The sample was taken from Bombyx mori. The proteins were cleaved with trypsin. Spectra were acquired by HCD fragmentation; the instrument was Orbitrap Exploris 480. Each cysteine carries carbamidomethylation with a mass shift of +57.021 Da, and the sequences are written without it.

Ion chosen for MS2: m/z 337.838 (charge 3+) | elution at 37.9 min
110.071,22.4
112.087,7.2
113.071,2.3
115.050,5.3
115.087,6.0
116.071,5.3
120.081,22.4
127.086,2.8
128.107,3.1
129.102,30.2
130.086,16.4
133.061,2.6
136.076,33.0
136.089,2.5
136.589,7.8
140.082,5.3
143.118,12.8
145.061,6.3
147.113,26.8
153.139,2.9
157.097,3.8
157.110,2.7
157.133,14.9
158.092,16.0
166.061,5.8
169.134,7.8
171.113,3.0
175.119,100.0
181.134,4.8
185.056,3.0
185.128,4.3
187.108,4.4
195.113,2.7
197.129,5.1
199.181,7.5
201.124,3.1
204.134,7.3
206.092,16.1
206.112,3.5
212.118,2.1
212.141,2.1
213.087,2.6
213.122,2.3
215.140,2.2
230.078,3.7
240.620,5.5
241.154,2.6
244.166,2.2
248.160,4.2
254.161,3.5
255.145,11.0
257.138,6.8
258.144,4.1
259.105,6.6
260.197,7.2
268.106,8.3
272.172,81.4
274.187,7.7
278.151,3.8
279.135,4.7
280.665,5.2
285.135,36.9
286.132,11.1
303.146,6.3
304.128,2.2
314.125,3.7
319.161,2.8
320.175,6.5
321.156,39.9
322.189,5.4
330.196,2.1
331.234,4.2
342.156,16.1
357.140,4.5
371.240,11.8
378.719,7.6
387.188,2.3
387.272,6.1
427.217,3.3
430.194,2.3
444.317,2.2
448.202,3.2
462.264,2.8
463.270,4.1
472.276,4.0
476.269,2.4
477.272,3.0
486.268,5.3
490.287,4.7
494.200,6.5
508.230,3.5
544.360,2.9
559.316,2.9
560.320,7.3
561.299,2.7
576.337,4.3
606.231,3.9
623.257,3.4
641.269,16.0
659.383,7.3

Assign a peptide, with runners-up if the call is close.
#1 FHGPSDVPR (99%)

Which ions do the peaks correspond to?
y1 175.119 | y2 272.172 | y2^2 136.589 | y3 371.240 | y4 486.268 | b2 285.135 | b3 342.156 | b6 641.269 | y1-H2O 157.110 | y1-NH3 158.092 | y2-H2O 254.161 | y2-NH3 255.145 | y5-H2O^2 278.151 | b5-H2O 508.230 | b6-H2O 623.257 | a2 257.138 | int. VP-CO 169.134 | int. VP 197.129 | int. GPSD 357.140 | immonium H 110.071 | immonium R-NH3 112.087 | immonium F 120.081

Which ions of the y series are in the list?
y1, y2, y3 and y4.

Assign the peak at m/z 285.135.
m/z 285.135 is identified as b2, representing the first 2 residues (FH), charge 1+.

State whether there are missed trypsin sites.
Missed sites: 0.

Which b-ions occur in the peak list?
b2, b3 and b6.